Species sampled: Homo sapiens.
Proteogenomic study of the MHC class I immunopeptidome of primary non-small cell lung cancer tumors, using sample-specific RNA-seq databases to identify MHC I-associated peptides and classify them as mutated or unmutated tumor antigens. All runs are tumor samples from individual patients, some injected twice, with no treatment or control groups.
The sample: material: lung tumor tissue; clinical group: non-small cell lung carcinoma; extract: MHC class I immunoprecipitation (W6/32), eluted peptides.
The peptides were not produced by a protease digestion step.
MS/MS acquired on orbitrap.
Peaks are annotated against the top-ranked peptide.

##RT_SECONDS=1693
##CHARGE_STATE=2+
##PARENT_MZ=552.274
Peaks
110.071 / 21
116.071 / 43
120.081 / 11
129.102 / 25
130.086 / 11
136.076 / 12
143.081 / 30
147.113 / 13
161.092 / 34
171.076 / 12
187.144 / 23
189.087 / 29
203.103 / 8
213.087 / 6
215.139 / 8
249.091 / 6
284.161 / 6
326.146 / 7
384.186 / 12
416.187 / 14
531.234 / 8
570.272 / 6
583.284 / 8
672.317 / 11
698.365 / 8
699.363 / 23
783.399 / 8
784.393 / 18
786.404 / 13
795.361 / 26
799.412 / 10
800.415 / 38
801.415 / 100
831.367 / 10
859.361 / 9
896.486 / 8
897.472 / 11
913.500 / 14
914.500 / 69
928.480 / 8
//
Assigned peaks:
ion	m/z
b7	859.361
b2-64	213.087
b7-64	795.361
a2	249.091
a7	831.367
immonium H	110.071
Likeliest peptide: M[Oxidation]EEKTSHIL (uncertain, 45%)
Observed mass: 1102.533 Da